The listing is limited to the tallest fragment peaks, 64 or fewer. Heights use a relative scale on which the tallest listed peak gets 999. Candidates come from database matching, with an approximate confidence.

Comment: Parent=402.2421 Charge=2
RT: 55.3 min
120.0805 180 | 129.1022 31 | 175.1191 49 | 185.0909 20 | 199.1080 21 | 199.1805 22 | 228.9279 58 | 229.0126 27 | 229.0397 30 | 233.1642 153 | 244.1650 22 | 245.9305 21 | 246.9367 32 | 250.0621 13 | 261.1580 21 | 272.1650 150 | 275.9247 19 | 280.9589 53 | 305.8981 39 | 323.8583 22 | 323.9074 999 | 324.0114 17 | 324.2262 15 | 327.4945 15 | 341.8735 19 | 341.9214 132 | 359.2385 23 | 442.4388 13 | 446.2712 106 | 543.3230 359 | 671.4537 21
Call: FLPSLAR (0.95)
Mods: none
Monoisotopic mass: 802.4701 Da
Error: -0.6 ppm
Share of listed intensity explained: 38%
Bond coverage: 4 of 6
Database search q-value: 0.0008
Organism: Homo sapiens
Neutral mass: 802.470 Da
Order not shown by the fragments: F1-L2, L5-A6
What each peak is:
mz,ion
120.0805,F immonium
175.1191,y1
233.1642,a2
261.1580,b2
272.1650,y5²⁺
359.2385,y3
446.2712,y4
543.3230,y5

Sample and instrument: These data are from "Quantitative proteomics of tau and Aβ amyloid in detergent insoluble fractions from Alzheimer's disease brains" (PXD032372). The sample analysed here came from Homo sapiens. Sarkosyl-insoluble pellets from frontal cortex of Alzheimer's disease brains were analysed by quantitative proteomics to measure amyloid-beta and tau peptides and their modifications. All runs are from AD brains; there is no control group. The sample: material: frontal cortex; clinical group: Alzheimer's disease. The protease here was trypsin. For these measurements the instrument was Orbitrap Eclipse and fragmentation was done by HCD.